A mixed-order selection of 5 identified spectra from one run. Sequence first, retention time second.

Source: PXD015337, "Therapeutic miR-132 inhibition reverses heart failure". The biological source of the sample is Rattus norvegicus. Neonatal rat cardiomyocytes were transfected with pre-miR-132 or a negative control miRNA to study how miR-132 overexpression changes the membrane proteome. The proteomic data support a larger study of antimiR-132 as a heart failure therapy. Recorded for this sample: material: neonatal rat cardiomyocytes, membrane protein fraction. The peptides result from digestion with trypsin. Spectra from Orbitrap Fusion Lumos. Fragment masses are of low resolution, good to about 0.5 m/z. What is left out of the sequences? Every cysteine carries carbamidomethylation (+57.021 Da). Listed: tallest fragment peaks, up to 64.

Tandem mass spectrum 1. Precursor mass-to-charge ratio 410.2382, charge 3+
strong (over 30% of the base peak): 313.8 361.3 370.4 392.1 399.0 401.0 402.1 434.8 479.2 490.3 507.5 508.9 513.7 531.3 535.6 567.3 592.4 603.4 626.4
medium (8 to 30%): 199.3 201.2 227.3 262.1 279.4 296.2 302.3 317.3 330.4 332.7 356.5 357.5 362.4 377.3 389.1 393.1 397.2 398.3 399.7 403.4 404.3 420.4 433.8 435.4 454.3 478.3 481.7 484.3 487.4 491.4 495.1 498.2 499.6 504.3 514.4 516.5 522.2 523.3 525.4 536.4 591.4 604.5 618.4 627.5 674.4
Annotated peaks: 262.1: y(2) +SR | 361.3: y(3) +V | 490.3: y(4) +E | 603.4: y(5) +I | 302.3: y(5)++ | 626.4: b(5) | 313.8: b(5)++ | 370.4: b(6)++ +I | 434.8: b(7)++ +E | 484.3: b(8)++ +V | 362.4: y(3) M+1 | 491.4: y(4) M+1 | 604.5: y(5) M+1 | 627.5: b(5) M+1
Interpretation: IREVQIEVSR (99%)
tR = 22.5 min

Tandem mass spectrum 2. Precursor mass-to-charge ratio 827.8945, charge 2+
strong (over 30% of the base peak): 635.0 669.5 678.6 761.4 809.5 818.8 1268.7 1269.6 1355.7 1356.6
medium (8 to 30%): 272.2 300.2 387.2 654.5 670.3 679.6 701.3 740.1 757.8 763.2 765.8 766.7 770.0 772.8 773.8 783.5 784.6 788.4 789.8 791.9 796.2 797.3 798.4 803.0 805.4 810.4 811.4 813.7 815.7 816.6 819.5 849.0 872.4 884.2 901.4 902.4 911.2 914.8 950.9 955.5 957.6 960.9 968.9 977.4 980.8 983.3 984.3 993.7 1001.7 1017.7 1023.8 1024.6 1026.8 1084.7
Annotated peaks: 654.5: y(5) | 783.5: y(6) +E | 955.5: y(8) +AT | 1268.7: y(11) +PSE | 635.0: y(11)++ | 1355.7: y(12) +S | 678.6: y(12)++ | 300.2: b(2) +WL | 387.2: b(3) +S | 872.4: b(8) | 669.5: y(12)-H2O++ | 272.2: a(2) | 818.8: parent-H2O++ | 1269.6: y(11) M+1 | 1356.6: y(12) M+1
Interpretation: WLSPSEATECFLSK (99%)
tR = 72.0 min

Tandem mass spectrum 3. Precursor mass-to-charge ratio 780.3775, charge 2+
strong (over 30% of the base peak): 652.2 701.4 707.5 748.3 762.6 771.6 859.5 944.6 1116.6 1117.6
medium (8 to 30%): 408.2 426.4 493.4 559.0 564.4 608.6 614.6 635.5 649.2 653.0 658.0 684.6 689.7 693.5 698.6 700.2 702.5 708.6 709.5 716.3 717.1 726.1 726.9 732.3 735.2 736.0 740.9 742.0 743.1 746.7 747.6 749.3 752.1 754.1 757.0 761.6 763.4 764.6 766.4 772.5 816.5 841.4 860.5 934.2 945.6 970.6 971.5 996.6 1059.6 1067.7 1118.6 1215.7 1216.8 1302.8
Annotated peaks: 493.4: y(4) | 564.4: y(5) +A | 701.4: y(6) +H | 816.5: y(7) +D | 944.6: y(8) +K | 1059.6: y(9) +D | 1116.6: y(10) +G | 559.0: y(10)++ | 1215.7: y(11) +V | 608.6: y(11)++ | 1302.8: y(12) +S | 652.2: y(12)++ | 752.1: y(14)++ +SL | 859.5: b(9) | 996.6: b(10) +H | 1067.7: b(11) +A | 707.5: b(14)++ +CSV | 426.4: b(5)-H2O | 841.4: b(9)-H2O | 771.6: parent-H2O++ | 702.5: y(6) M+1 | 860.5: b(9) M+1 | 945.6: y(8) M+1 | 1117.6: y(10) M+1
Interpretation: GSLSVGDKDHACSVK (99%)
tR = 10.6 min

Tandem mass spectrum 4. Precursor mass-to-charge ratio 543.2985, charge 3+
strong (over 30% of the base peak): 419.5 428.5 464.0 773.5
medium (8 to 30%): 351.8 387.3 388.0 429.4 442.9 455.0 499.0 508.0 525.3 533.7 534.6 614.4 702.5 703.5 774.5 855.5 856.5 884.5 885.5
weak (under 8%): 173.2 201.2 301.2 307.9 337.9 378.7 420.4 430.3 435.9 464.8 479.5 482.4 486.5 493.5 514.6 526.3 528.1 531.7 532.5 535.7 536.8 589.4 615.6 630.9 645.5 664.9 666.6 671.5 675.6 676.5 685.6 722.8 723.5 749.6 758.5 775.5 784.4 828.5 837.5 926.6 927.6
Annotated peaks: 614.4: y(6) | 671.5: y(7) +G | 758.5: y(8) +S | 855.5: y(9) +P | 428.5: y(9)++ | 926.6: y(10) +A | 464.0: y(10)++ | 589.4: b(5) | 702.5: b(6) +I | 351.8: b(6)++ | 773.5: b(7) +A | 435.9: b(8)++ +P | 479.5: b(9)++ +S | 508.0: b(10)++ +G | 419.5: y(9)-H2O++ | 455.0: y(10)-H2O++ | 499.0: b(10)-H2O++ | 387.3: b(3)-NH3 or b(7)++ | 615.6: y(6) M+1 | 703.5: b(6) M+1 | 774.5: b(7) M+1 | 856.5: y(9) M+1 | 927.6: y(10) M+1
Interpretation: KFQQGIAPSGPAGELK (99%)
tR = 27.2 min

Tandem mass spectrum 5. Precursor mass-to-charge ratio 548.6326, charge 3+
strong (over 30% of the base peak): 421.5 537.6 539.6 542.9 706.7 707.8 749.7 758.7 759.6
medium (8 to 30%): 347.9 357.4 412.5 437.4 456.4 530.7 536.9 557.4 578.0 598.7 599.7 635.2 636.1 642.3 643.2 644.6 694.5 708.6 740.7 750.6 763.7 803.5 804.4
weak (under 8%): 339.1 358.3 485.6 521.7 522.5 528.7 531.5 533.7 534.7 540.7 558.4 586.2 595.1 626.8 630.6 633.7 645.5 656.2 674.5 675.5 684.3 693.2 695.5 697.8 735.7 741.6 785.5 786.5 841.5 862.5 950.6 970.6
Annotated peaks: 357.4: y(3) +PLK | 456.4: y(4) +V | 557.4: y(5) +T | 694.5: y(6) +H | 347.9: y(6)++ | 841.5: y(7) +F | 421.5: y(7)++ | 970.6: y(8) +E | 578.0: y(10)++ +AL | 642.3: y(11)++ +E | 758.7: y(13)++ +TM | 674.5: b(6) | 803.5: b(7) +E | 950.6: b(8) +F | 644.6: b(11)++ +HTV | 749.7: b(13)++ +PL | 412.5: y(7)-H2O++ | 785.5: b(7)-H2O | 740.7: b(13)-H2O++ | 358.3: y(3) M+1 | 558.4: y(5) M+1 | 695.5: y(6) M+1 | 804.4: b(7) M+1
Interpretation: KTMEALEFHTVPLK (99%)
tR = 38.1 min